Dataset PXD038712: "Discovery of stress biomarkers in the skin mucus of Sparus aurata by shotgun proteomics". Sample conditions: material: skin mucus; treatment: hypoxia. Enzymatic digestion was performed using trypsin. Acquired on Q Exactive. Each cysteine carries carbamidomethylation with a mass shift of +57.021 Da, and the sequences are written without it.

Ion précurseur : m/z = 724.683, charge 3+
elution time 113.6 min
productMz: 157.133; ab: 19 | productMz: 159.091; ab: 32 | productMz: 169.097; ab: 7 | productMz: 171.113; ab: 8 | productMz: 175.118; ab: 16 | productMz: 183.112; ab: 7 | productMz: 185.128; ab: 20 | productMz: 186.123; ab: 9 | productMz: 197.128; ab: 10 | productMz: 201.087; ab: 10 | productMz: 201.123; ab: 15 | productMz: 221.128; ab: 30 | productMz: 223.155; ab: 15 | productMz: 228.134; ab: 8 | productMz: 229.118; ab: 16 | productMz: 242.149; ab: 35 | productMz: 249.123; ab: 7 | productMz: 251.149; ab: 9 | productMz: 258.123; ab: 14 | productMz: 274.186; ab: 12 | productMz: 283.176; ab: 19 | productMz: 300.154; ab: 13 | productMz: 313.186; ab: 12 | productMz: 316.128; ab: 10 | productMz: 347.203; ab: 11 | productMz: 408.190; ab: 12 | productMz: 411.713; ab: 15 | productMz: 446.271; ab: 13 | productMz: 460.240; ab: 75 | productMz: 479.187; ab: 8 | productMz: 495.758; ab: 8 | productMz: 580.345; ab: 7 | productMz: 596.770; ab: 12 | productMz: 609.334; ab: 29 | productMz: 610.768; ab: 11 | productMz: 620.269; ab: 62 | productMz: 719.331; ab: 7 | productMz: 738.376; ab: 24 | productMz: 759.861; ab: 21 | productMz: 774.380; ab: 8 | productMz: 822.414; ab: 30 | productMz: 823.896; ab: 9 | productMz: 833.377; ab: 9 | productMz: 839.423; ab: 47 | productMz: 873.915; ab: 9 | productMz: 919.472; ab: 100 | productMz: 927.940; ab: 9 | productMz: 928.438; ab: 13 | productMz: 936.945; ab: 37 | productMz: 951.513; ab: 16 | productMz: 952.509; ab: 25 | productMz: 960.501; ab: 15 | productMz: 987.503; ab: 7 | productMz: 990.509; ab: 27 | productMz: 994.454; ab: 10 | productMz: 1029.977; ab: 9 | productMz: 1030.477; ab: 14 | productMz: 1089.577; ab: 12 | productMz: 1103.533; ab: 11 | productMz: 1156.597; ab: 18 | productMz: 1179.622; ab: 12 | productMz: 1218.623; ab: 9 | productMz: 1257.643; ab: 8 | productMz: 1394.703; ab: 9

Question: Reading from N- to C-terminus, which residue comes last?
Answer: The residue is arginine (R).

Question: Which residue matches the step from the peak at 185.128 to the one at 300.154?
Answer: The gap is 115.026, which matches aspartate (D), residue mass 115.027.

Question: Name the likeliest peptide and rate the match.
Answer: {"IADPEHDHTGFLTEYVATR": "99%"}

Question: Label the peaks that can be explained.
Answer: 839.42 -> y7 | 936.95 -> y16++ | 609.33 -> y5 | 952.51 -> y8 | 738.38 -> y6 | 185.13 -> b2 | 157.13 -> a2 | 1156.60 -> y10 | 175.12 -> y1 | 1030.48 -> y18++ 13C | 300.15 -> b3 | 446.27 -> y4 | 928.44 -> y16-NH3++ | 610.77 -> b11++ | 347.20 -> y3 | 994.45 -> y17++ | 823.90 -> y14++ | 1029.98 -> y18++ | 1394.70 -> y12 | 927.94 -> y16-H2O++ | 1257.64 -> y11 | 479.19 -> internal-DPEH
Likely co-fragmented peptide: AAVAWEPGKPLSIEEVEVAPPNAHEVR, 4+, precursor 724.63. Ions: 242.15 -> b3 | 274.19 -> y2 | 313.19 -> b4 | 822.41 -> y7 | 919.47 -> y8 | 990.51 -> y9 | 1089.58 -> y10 | 1218.62 -> y11